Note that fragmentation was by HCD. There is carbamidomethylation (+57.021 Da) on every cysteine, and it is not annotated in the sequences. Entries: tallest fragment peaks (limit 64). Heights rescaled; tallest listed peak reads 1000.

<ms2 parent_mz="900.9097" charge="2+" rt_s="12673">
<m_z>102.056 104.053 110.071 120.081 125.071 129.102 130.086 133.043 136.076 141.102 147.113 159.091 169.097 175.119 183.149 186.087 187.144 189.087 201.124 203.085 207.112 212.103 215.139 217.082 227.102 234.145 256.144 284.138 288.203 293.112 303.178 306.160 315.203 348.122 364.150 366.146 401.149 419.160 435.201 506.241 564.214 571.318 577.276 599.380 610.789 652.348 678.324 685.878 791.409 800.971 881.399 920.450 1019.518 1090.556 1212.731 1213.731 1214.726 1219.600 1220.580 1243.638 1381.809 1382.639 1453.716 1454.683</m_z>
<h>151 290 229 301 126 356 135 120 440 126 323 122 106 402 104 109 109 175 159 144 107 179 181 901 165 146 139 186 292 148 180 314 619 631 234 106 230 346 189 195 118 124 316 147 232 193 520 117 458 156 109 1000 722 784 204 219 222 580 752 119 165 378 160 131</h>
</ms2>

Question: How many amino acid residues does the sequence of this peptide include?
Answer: Number of residues: 16.

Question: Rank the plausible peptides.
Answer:
1) SEMAYEAVELTAAEMR	0.99

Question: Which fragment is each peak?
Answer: E immonium = 102.056 | M immonium = 104.053 | Y immonium = 136.076 | y1 = 175.119 | int LT-28 = 187.144 | a2 = 189.087 | int MA = 203.085 | int LT = 215.139 | b2 = 217.082 | int YE = 293.112 | y2 = 306.160 | b3 = 348.122 | int AYE = 364.150 | int MAY = 366.146 | b4-18 = 401.149 | b4 = 419.160 | y3 = 435.201 | y4 = 506.241 | b5-18 = 564.214 | y5 = 577.276 | y6 = 678.324 | y7 = 791.409 | y8 = 920.450 | y9 = 1019.518 | y10 = 1090.556 | y11 = 1219.600

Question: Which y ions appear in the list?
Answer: y1, y2, y3, y4, y5, y6, y7, y8, y9, y10 and y11.

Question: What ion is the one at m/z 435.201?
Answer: At m/z 435.201 the ion is y3, which denotes the last 3 residues (EMR), charge 1+.

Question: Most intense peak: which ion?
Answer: What appears at m/z 920.450 is y8, namely the last 8 residues (ELTAAEMR), charge 1+.

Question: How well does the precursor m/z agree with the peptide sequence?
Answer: Calculated m/z 900.9108 implies an error of -1.2 ppm.